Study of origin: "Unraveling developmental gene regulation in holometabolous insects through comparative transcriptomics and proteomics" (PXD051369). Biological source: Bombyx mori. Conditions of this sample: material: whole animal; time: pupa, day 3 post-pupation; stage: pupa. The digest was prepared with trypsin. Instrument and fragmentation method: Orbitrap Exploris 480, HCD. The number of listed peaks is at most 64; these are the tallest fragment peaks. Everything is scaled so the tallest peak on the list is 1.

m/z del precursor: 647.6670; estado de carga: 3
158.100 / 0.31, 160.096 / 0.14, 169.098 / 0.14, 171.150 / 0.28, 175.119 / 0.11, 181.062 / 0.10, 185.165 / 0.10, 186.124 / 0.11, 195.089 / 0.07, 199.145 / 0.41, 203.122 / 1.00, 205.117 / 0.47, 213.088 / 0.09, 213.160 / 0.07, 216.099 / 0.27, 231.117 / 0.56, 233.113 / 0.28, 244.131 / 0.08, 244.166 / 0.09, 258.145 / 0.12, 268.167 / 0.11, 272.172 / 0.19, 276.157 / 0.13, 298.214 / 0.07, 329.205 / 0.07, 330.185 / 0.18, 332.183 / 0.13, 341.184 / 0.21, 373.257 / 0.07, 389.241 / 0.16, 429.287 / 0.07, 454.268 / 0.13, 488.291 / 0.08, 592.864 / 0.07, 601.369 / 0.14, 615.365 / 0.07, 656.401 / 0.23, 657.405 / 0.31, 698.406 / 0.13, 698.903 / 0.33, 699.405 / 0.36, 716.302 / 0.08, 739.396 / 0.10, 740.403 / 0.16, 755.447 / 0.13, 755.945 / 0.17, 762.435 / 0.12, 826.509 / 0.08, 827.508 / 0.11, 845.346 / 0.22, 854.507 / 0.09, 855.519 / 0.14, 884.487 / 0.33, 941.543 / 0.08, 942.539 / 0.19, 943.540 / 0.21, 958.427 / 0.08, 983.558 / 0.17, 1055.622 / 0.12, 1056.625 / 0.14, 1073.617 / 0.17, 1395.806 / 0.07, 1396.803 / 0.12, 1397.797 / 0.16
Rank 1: SQFDVSGFPTIFWK[Carbamidomethyl]PK (confidence 0.35); alternatively anything else (confidence 0.65)
Fragment ions:
216.099: b2
244.166: y2
429.287: y3
615.365: y4
762.435: y5
1055.622: y8-H2O
1056.625: y8-H2O 13C
1073.617: y8